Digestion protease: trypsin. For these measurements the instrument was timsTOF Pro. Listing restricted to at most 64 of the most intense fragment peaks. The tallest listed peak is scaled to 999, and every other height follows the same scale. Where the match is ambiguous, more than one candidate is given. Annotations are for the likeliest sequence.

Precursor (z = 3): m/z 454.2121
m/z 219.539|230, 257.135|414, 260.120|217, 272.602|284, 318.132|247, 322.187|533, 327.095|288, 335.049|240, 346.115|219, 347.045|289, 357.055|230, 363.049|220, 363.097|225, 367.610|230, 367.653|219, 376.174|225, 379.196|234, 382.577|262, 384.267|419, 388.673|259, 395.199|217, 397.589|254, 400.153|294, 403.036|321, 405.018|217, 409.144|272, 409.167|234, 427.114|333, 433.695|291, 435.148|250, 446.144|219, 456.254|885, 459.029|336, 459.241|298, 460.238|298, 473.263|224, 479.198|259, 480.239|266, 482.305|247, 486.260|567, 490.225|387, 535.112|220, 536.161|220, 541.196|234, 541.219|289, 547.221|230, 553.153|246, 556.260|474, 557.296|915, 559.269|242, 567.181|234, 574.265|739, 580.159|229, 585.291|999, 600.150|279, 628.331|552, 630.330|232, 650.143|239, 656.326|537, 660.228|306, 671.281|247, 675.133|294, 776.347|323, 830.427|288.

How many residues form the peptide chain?
Length: 11 residues.

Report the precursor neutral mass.
The neutral mass is 1359.614 Da, from (m/z − 1.00728) × 3.

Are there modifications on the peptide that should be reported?
The answer is no.

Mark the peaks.
585.291 = b(5), 557.296 = a(5), 456.254 = b(4), 574.265 = y(4), 628.331 = a(6), 656.326 = b(6), 322.187 = y(2), 556.260 = y(4)-H2O, 776.347 = y(6), 459.241 = y(3), 400.153 = internal DHF, 388.673 = y(6)++

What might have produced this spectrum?
AIRDEAMDHFR - 0.99

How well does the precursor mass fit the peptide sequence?
Calculated m/z: 454.2191; error: -15.3 ppm.

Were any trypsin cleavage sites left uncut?
1 left uncut: after R3.